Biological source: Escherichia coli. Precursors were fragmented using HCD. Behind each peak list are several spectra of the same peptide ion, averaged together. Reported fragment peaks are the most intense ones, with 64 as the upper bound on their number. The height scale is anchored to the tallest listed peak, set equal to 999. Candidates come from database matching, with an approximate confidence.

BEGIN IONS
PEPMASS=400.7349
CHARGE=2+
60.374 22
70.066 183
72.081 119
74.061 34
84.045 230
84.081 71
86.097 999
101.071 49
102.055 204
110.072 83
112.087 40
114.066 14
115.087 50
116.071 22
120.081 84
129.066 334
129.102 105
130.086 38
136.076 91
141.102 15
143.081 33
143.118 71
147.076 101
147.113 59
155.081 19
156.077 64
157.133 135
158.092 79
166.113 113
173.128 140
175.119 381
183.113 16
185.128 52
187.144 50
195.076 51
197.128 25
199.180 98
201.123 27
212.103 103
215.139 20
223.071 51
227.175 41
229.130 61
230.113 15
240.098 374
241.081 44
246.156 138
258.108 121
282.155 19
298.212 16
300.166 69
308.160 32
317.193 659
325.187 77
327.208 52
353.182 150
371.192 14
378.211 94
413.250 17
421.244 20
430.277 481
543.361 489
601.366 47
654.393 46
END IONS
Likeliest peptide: EQLIAAR
Assignment confidence: 80%
Competing matches: EQLLAAR (20%)
The I/L forms fit the peaks equally well.
Interpreted peaks for the first candidate: imm. E-H2O = 84.045 | imm. L/I = 86.097 | imm. Q = 101.071 | a1 = 102.055 | imm. R-NH3 = 112.087 | int(AA-CO) = 115.087 | int(AA) = 143.081 | int(IA-CO) = 157.133 | y1-NH3 = 158.092 | y1 = 175.119 | int(IA) = 185.128 | int(LI-CO) = 199.180 | int(LI) = 227.175 | y2-NH3 = 229.130 | a2 = 230.113 | b2-H2O = 240.098 | b2-NH3 = 241.081 | y2 = 246.156 | b2 = 258.108 | int(LIA) = 298.212 | y3-NH3 = 300.166 | y3 = 317.193 | b3-H2O = 353.182 | b3 = 371.192 | y4-NH3 = 413.250 | y4 = 430.277 | y5 = 543.361 | y6-NH3 = 654.393